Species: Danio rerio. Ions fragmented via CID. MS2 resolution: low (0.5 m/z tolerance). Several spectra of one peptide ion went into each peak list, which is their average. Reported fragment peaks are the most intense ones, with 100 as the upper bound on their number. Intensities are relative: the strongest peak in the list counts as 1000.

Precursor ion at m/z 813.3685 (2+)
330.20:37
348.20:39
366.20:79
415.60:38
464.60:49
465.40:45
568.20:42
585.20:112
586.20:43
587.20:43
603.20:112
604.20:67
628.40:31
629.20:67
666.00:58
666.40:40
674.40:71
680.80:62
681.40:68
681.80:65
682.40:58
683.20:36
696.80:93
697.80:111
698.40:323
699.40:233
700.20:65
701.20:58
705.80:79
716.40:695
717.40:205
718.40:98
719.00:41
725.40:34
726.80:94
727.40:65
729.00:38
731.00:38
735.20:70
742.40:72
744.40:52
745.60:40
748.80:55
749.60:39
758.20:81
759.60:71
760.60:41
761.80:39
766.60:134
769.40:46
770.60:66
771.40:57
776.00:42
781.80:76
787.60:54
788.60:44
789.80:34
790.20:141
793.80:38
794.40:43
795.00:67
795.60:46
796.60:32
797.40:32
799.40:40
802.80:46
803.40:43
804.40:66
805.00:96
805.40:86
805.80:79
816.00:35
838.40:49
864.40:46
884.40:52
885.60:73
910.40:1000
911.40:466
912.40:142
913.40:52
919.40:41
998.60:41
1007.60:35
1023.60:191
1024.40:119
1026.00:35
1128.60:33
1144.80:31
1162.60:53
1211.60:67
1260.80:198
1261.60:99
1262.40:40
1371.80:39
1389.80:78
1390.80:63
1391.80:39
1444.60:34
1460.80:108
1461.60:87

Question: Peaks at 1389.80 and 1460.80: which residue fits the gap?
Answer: The gap equals 71.00 and corresponds to alanine (A), which has a residue mass of 71.04.

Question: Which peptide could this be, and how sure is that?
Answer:
* TGQQGMLPANYVEAM(ox) | 99%

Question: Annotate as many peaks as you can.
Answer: 348.20: y3-H2O, 366.20: y3, 585.20: b6-H2O, 603.20: b6, 628.40: y5, 698.40: b7-H2O, 716.40: b7, 717.40: b7 isotope, 742.40: y6, 884.40: b9, 910.40: y8, 911.40: y8 isotope, 998.60: b10, 1023.60: y9, 1024.40: y9 isotope, 1211.60: y11, 1260.80: b12, 1371.80: b13-H2O, 1389.80: b13, 1390.80: b13 isotope, 1460.80: b14

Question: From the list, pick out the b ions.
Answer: b6, b7, b9, b10, b12, b13 and b14.